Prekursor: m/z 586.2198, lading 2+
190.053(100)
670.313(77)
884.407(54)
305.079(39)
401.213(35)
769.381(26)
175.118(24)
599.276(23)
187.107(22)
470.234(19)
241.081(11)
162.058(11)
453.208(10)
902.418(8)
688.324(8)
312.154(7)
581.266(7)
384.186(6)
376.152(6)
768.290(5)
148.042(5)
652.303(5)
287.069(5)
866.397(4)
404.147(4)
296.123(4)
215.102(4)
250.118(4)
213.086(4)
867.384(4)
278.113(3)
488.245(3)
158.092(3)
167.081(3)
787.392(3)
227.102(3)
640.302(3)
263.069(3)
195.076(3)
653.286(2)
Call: (ac)-M(ox)DVAES(ph)PER [almost certain, 99%]
Mods: acetylation on the N-terminus, oxidation on M1 and phosphorylation on S6
Elemental formula: C43H71N12O22PS
Calculated monoisotopic mass: 1170.4264 Da
Precursor error: -1.2 ppm
Observed mass: 1170.425 Da
Annotated peaks: b1 190.053 | y6-H3PO4 670.313 | y8-H3PO4 884.407 | b2 305.079 | y3 401.213 | y7-H3PO4 769.381 | y1 175.118 | y5-H3PO4 599.276 | int DV-CO 187.107 | y4-H3PO4 470.234 | b2-CH4SO 241.081 | a1 162.058 | y3-NH3 384.186 | a3 376.152 | y6 768.290 | b2-H2O 287.069 | b3 404.147 | int DV 215.102 | y1-NH3 158.092 | int PE 227.102

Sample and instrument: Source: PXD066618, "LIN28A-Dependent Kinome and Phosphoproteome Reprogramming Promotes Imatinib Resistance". Taxon: Homo sapiens. The study compares the proteome and phosphoproteome of the K562 chronic myeloid leukemia cell line with an imatinib-resistant derivative (ImR), cultured with or without imatinib, to find mediators of tyrosine kinase inhibitor resistance. Further TMT plexes compare ImR cells with LIN28A shRNA knockdown against scrambled control, and K562 cells overexpressing LIN28A against empty vector. Each run is a high-pH fraction of one multiplexed TMT-11plex pool, so conditions are mixed within each run. Conditions of this sample: material: cells; medium: IMDM with GlutaMAX and 10% fetal bovine serum; extract: pSer/pThr phosphopeptides (Ti4+-IMAC). The protease used was trypsin. Instrument = Q Exactive Plus; fragmentation = HCD.